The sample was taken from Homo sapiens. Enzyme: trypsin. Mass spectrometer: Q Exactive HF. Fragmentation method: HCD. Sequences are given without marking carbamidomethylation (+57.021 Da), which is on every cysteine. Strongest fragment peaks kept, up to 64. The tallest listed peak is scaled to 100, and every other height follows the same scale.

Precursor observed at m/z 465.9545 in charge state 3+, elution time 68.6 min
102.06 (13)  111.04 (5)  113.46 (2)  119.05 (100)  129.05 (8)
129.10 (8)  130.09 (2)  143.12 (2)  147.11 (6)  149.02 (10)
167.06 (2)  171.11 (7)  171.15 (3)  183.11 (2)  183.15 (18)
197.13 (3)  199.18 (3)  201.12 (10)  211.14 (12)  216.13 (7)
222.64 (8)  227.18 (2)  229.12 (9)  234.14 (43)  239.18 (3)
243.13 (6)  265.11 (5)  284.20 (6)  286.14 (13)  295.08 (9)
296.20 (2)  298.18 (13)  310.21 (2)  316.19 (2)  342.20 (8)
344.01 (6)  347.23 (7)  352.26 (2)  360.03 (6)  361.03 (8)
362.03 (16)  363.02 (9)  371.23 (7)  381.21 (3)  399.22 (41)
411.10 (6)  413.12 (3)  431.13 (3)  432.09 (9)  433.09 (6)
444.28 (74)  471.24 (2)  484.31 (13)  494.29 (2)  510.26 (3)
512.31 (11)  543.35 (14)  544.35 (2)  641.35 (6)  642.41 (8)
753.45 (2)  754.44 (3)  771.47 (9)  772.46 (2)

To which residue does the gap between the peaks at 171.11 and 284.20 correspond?
Between the peaks lies a gap of 113.09, matching leucine or isoleucine (L/I), for which the residue mass is 113.08.

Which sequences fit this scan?
LGLDILEVVPISK (firm)

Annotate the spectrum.
y1 +K: 147.11
y2 +S: 234.14
y3 +I: 347.23
y4 +P: 444.28
y4++: 222.64
y5 +V: 543.35
y6 +V: 642.41
y7 +E: 771.47
b2 +LG: 171.11
b3 +L: 284.20
b4 +D: 399.22
b5 +I: 512.31
b7 +LE: 754.44
y1-H2O: 129.10
y1-NH3: 130.09
y2-H2O: 216.13
y7-H2O: 753.45
b4-H2O: 381.21
a2: 143.12
a4: 371.23
a5: 484.31
IS-H2O internal: 183.11
PI-CO internal: 183.15
VP internal: 197.13
IL-CO internal: 199.18
IS internal: 201.12
PI internal: 211.14
IL internal: 227.18
LD internal: 229.12
LE internal: 243.13
GLD internal: 286.14
VVP internal: 296.20
PIS internal: 298.18
VPI internal: 310.21
LDI internal: 342.20
DILE internal: 471.24
E immonium: 102.06